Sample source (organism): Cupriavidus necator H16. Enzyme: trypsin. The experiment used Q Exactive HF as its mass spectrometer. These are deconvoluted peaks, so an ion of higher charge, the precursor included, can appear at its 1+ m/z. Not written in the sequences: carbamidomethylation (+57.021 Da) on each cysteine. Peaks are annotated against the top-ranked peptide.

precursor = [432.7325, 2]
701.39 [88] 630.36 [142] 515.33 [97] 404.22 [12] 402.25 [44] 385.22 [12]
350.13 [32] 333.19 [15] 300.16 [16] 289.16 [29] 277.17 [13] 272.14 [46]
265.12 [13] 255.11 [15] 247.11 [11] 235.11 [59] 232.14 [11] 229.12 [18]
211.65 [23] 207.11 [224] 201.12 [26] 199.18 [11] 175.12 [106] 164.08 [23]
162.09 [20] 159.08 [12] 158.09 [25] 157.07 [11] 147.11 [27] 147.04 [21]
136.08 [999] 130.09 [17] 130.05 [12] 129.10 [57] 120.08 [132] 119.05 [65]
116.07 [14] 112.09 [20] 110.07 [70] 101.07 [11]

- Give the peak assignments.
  [(112.09, "imm(R-NH3)"), (136.08, "imm(Y)"), (158.09, "y1-NH3"), (175.12, "y1"), (201.12, "internal DL-CO"), (207.11, "a2"), (229.12, "internal DL"), (235.11, "b2"), (272.14, "y2-NH3"), (289.16, "y2"), (300.16, "internal ADL"), (350.13, "b3"), (385.22, "y3-NH3"), (402.25, "y3"), (515.33, "y4"), (630.36, "y5"), (701.39, "y6")]

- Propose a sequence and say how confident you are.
  YADLINR
Match probability: 0.99
Next best: none

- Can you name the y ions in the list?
  y1, y2, y3, y4, y5 and y6.

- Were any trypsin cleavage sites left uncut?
  No site was missed.

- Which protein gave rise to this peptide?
  ATP synthase subunit alpha (atpA, Q0K5M5), residues 479 to 485.